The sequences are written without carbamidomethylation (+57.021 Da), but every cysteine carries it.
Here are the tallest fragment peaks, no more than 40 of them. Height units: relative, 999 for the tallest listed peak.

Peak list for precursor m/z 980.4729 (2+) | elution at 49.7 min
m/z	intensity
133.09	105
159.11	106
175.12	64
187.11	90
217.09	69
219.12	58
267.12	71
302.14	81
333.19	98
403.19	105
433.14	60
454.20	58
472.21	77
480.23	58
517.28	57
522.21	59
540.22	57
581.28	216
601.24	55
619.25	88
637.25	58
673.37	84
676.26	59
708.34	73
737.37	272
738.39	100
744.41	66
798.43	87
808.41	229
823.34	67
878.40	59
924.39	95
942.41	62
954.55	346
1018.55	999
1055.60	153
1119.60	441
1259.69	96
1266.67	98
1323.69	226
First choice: SVDTSM[+15.9949]GFTPLAGVTM[+15.9949]GTR
How sure: 99%
Calculated monoisotopic mass: 1958.9078 Da | Bond coverage: 13 of 18
Fragment ions: y1 +R 175.12 | y3 +GT 333.19 | y4 +M[+15.9949] 480.23 | y5 +T 581.28 | y7 +GV 737.37 | y8 +A 808.41 | y10 +PL 1018.55 | y11 +T 1119.60 | y12 +F 1266.67 | y13 +G 1323.69 | b2 +SV 187.11 | b3 +D 302.14 | b4 +T 403.19 | b9 942.41 | y5-CH4SO 517.28 | y7-CH4SO 673.37 | y8-CH4SO 744.41 | y10-CH4SO 954.55 | y11-CH4SO 1055.60 | y13-CH4SO 1259.69 | b5-H2O 472.21 | b6-H2O 619.25 | b8-H2O 823.34 | b9-CH4SO 878.40 | b9-H2O 924.39 | a2 159.11 | internal DT 217.09

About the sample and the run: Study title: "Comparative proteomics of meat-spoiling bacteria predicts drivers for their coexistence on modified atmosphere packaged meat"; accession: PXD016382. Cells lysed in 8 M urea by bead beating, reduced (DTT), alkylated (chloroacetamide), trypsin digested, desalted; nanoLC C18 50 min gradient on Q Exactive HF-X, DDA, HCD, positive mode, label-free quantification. The sample: material: bacterial cells; medium: meat simulation medium; time: exponential growth phase. The proteins had been digested by trypsin. Which instrument and fragmentation? Q Exactive HF-X and HCD.